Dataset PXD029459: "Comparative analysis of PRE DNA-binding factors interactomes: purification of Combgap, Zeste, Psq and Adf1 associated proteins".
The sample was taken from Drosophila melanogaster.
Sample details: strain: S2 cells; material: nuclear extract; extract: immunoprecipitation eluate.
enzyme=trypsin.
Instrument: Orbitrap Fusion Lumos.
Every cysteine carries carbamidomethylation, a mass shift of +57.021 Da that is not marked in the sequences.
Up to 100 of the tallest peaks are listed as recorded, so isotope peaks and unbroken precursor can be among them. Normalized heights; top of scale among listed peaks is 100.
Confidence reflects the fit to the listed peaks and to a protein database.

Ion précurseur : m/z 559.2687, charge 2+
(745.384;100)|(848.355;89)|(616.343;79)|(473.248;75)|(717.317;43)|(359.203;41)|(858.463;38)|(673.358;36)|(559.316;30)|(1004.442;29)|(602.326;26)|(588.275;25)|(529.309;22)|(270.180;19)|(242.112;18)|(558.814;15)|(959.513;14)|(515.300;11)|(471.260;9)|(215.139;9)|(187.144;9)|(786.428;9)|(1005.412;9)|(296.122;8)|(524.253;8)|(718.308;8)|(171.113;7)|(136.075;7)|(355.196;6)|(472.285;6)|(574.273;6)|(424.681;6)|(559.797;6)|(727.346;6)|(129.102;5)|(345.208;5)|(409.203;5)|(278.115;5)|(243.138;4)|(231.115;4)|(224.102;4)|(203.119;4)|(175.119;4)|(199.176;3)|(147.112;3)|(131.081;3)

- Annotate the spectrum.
  b2 (171.11), y1 (175.12), b3 (270.18), y7²⁺ (424.68), y4 (473.25), y5 (588.28), y6 (717.32), y7 (848.36), y9 (1004.44)

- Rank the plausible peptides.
  LGVMEDPSNR
Certainty: 0.99
Other candidates: none found

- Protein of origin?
  Heat shock protein 83 (Gp93, Q9VAY2), residues 492 to 501.